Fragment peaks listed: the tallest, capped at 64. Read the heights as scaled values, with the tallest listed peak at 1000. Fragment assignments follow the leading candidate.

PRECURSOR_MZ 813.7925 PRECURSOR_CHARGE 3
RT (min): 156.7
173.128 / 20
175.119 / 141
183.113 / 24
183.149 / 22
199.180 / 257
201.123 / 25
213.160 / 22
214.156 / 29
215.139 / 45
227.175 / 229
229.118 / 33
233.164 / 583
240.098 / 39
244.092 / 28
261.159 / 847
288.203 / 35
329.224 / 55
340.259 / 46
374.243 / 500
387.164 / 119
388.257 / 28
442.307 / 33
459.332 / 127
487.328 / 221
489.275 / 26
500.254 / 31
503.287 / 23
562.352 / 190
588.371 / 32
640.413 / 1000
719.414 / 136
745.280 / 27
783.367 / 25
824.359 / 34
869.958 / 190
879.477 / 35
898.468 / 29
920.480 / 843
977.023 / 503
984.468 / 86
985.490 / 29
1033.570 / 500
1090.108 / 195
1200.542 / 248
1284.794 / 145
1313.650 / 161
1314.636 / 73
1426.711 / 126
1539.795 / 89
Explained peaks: 175.119 is y1 +R, 288.203 is y2 +L, 640.413 is y6, 562.352 is y10(2+), 719.414 is y13(2+) +AQD, 869.958 is y16(2+) +DGE, 920.480 is y17(2+) +T, 977.023 is y18(2+) +I, 1033.570 is y19(2+) +L, 1090.108 is y20(2+) +I, 261.159 is b2 +FL, 374.243 is b3 +I, 487.328 is b4 +L, 233.164 is a2, 459.332 is a4, 199.180 is int(LI-CO), 201.123 is int(DI-CO), 213.160 is int(IV), 215.139 is int(IT), 227.175 is int(LI), 229.118 is int(DI), 244.092 is int(QD), 340.259 is int(LIL)
Candidate sequences:
* FLILITDGEAQDIVRDPAIALR - toss-up
* FLILITDGEAQDIVRDPALALR - toss-up

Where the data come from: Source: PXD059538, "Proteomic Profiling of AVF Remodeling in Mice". The sample was sourced from Mus musculus. Conditions of this sample: material: inferior vena cava tissue; time: postoperative day 7. The proteins underwent trypsin digestion. Tandem mass spectra were obtained on Q Exactive HF.